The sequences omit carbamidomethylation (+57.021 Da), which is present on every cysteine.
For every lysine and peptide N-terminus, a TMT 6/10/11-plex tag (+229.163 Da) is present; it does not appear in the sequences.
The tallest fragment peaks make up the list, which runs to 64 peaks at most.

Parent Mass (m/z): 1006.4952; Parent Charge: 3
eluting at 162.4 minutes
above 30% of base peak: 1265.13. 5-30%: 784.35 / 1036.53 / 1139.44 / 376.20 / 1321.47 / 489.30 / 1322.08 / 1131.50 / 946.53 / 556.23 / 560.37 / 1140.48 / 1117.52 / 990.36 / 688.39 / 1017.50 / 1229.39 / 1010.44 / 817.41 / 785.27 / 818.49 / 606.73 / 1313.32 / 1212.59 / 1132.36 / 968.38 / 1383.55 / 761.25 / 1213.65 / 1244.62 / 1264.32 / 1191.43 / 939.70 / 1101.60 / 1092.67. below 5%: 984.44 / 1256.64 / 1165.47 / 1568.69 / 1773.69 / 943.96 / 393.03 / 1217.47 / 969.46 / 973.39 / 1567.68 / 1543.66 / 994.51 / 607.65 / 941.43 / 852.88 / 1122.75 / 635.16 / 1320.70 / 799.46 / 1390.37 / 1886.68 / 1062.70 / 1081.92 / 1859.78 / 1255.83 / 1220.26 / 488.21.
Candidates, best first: {"YYPMPEEPFCTELNAEEQALK": "99%"}
Modified residues: only the fixed ones; Molecular formula: C130[13C]8H207N27[15N]2O42S2; Monoisotopic mass: 3016.4604 Da; Mass error: +1.1 ppm; Intensity explained: 67%; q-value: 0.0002; Organism: Homo sapiens; Order not fixed by the main ion series: Y1-Y2, P3-M4, P5-E6, P8-F9, T11-E12
Fragment assignments: 376.20 y1, 489.30 y2, 556.23 b2, 560.37 y3, 688.39 y4, 784.35 b4, 785.27 b4 iso1, 799.46 y5-H2O, 817.41 y5, 943.96 b13²⁺, 946.53 y6, 1010.44 b6, 1017.50 y7, 1036.53 b15²⁺, 1117.52 y17²⁺, 1131.50 y8, 1132.36 y8 iso1, 1139.44 b7, 1140.48 b7 iso1, 1165.47 b17²⁺, 1229.39 b18²⁺, 1244.62 y9, 1265.13 b19²⁺, 1321.47 b20²⁺, 1383.55 b9, 1543.66 b10, 1773.69 b12, 1886.68 b13

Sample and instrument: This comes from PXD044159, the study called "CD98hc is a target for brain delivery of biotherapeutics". Taxonomy: Homo sapiens. Proteins were digested with trypsin. Peptides were fragmented with CID and the spectra were recorded on Orbitrap Fusion. Fragment m/z values are accurate only to about 0.5.